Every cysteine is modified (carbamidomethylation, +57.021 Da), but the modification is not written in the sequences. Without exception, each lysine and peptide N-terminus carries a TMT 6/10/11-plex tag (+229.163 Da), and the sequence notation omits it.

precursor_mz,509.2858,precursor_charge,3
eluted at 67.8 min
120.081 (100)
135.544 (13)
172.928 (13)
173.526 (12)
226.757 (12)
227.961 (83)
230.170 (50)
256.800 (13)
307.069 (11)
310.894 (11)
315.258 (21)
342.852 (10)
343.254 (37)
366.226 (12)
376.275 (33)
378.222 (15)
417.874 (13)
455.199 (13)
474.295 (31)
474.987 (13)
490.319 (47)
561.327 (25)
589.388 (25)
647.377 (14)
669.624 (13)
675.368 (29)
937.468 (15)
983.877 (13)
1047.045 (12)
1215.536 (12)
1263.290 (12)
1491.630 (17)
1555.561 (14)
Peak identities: 376.275 = y1, 490.319 = y2, 589.388 = y3, 343.254 = b1, 474.295 = b2, 561.327 = b3, 675.368 = b4, 937.468 = b6, 315.258 = a1, 647.377 = a4, 120.081 = imm(F), 230.170 = tag ion
Proposed sequence: IMSNFDVNK
ID confidence: 0.99
Formula: C62[13C]8H114N14[15N]2O19S | Monoisotopic mass: 1524.8376 Da | Source protein: Apolipophorins (apolpp, Q9V496) | Residues: 1262-1270 | Order taken from the database: F5-D6

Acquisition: The origin of the sample is Drosophila melanogaster. The sample: material: embryos; time: 18-24 h after egg laying; extract: anti-HA immunoprecipitation; mixed conditions: BRWD3-HA IP and Oregon-R control IP, 3 replicates each. Digested with trypsin. Data were collected with HCD fragmentation on Orbitrap Fusion.